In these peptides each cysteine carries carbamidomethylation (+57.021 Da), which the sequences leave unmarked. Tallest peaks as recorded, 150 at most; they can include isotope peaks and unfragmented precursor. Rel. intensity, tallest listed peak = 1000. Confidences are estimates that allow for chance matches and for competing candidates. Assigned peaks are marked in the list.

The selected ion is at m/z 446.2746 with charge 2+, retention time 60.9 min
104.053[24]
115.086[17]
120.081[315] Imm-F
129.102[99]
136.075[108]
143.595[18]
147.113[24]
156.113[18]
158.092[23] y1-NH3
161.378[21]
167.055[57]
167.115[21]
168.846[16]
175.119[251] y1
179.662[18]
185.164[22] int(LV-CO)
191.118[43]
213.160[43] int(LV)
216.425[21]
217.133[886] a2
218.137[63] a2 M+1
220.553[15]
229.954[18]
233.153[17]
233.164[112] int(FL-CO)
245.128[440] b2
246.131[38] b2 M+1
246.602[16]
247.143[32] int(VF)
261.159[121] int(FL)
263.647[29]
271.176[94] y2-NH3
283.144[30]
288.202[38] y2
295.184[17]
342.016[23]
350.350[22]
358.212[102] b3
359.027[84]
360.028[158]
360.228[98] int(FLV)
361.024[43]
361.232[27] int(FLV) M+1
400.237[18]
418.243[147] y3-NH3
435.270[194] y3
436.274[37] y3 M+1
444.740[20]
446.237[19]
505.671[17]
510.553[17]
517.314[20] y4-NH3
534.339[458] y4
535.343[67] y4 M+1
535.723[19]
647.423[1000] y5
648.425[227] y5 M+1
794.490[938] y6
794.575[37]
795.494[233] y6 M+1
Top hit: PFLVFIR (prob. 99%)
Formula: C46H70N10O8; Monoisotopic mass: 890.5378 Da; Error: -3.5 ppm; Share of listed intensity explained: 84%; Cleavages seen: 6 of 6; Source protein: Antithrombin-III (SERPINC1, P01008); Position in protein: 439-445; Taxon: Homo sapiens; Order taken from the database: none

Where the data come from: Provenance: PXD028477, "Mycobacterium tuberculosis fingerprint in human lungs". Species in the dataset: Homo sapiens and Mycobacterium tuberculosis H37Rv. The sample: material: exhaled breath condensate; extract: total protein, trypsin digest. Protease for the digest: trypsin. The measurements were made on Q Exactive HF-X.